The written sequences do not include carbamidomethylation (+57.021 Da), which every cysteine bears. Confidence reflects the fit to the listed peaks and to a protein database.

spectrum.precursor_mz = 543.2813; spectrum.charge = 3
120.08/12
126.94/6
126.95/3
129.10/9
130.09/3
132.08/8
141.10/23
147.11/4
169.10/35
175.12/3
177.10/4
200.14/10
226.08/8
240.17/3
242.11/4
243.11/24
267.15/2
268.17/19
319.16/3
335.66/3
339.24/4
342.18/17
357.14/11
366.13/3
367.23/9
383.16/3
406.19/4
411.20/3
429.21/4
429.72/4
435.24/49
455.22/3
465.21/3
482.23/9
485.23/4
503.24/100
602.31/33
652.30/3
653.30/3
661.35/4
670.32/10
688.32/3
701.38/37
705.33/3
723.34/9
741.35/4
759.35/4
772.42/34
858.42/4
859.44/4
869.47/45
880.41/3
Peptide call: NQVSTASAPAVVPSGDK, probability 0.99
Modified residues: none
Explained intensity: 81%
Cleavages seen: 12 of 16
Observed mass: 1626.822 Da
Order not shown by the fragments: N1-Q2, T5-S7, G15-D16
Peaks accounted for: 129.10 = y_1-H2O | 130.09 = y_1-NH3 | 141.10 = int(AP-CO) | 147.11 = y_1 | 169.10 = int(AP) | 226.08 = b_2-NH3 | 242.11 = int(PSG) | 243.11 = b_2 | 268.17 = int(PAV) | 319.16 = y_3 | 342.18 = b_3 | 357.14 = int(PSGD) | 367.23 = int(PAVV) | 406.19 = y_4 | 411.20 = b_4-H2O | 429.21 = b_4 | 435.24 = y_9++ | 485.23 = y_5-H2O | 503.24 = y_5 | 602.31 = y_6 | 670.32 = b_7-H2O | 688.32 = b_7 | 701.38 = y_7 | 741.35 = b_8-H2O | 759.35 = b_8 | 772.42 = y_8 | 869.47 = y_9

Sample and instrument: The digesting enzyme was trypsin. Acquired with HCD fragmentation.